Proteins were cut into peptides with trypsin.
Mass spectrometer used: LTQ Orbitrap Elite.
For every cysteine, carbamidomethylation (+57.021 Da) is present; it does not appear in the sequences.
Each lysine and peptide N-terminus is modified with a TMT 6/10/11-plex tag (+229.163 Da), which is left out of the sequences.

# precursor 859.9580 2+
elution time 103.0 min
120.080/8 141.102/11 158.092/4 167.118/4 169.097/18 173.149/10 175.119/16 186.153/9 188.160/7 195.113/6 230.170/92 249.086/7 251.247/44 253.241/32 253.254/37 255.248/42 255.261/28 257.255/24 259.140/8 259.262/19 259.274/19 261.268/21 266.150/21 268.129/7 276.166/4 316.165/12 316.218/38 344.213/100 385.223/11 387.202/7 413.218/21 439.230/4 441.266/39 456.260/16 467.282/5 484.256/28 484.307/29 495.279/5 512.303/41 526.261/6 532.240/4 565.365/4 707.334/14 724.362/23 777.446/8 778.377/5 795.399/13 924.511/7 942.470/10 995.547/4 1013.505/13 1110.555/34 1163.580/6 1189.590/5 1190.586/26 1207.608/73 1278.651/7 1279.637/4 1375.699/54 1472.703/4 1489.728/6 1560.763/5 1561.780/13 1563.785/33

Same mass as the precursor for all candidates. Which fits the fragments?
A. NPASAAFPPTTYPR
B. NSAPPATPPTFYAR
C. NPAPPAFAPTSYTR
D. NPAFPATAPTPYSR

Option C. Matches among the b and y ions: 7 for A, 3 for B, 18 for C and 7 for D.

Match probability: 99%
Fragment assignments: b1 = 344.21 | cleaved tag = 230.17 | y11 = 1207.61 | y13 = 1375.70 | b3 = 512.30 | b2 = 441.27 | a1 = 316.22 | y10 = 1110.56 | a3 = 484.31 | internal PPAFA = 484.26 | y11-NH3 = 1190.59 | y6 = 724.36 | internal PPAF = 413.22 | internal PAP = 266.15 | internal PA = 169.10 | y1 = 175.12 | y6-NH3 = 707.33 | y7 = 795.40 | y9 = 1013.51 | internal PAF = 316.17 | internal PA-CO = 141.10 | y8 = 942.47 | b6 = 777.45 | F immonium = 120.08 | y2-NH3 = 259.14 | internal PAFA = 387.20 | y12 = 1278.65 | b7 = 924.51 | y4 = 526.26 | internal PP = 195.11 | y7-NH3 = 778.38 | y11-H2O = 1189.59 | b3-NH3 = 495.28 | y3 = 439.23 | y2 = 276.17 | b8 = 995.55 | internal PP-CO = 167.12 | y1-NH3 = 158.09